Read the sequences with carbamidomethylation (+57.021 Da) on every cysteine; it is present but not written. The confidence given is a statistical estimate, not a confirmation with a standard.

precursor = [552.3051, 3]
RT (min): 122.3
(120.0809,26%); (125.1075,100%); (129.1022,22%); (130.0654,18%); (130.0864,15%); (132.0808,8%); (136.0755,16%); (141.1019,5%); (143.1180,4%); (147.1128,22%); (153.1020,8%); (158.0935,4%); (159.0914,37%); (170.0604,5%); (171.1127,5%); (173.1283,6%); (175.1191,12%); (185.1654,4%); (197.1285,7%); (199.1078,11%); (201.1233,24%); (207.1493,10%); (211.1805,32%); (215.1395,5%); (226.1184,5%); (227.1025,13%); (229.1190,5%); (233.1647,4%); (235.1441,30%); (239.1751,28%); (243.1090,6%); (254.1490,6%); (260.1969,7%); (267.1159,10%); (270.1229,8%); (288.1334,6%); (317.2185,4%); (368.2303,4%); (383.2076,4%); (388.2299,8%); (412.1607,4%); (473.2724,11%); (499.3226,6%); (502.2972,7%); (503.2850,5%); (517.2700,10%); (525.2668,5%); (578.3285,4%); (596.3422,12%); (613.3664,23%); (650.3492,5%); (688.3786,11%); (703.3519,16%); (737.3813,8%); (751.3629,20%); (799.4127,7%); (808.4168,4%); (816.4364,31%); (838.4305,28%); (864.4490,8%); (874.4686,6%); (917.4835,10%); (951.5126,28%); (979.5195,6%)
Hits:
1) KGISLNPEQWNQLK - very high
PTMs: none
Molecular formula: C74H119N21O22
Mass error: +5.8 ppm
Matched intensity: 25%
Cleavages seen: 7 of 13
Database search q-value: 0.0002
Protein match: Activated RNA polymerase II transcriptional coactivator p15 (SUB1, A0A674HLR3)
Neutral mass: 1653.893 Da
Order taken from the database: K1-L5, P7-E8, N11-Q12
Fragment ions: 147.11 [y1]; 260.20 [y2]; 502.30 [y4]; 688.38 [y5]; 816.44 [y6]; 499.32 [b5]; 613.37 [b6]; 129.10 [y1-H2O]; 130.09 [y1-NH3]; 799.41 [y6-NH3]; 141.10 [b3-H2O²⁺]; 368.23 [b4-H2O]; 596.34 [b6-NH3]; 159.09 [imm(W)]

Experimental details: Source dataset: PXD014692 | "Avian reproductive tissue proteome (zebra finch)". The sample was taken from Taeniopygia guttata. Sample conditions: run type: fraction series; extract: RIPA buffer protein extract, SDS-PAGE in-gel tryptic digest. Digestion of the proteins employed trypsin. Measured on Q Exactive (HCD).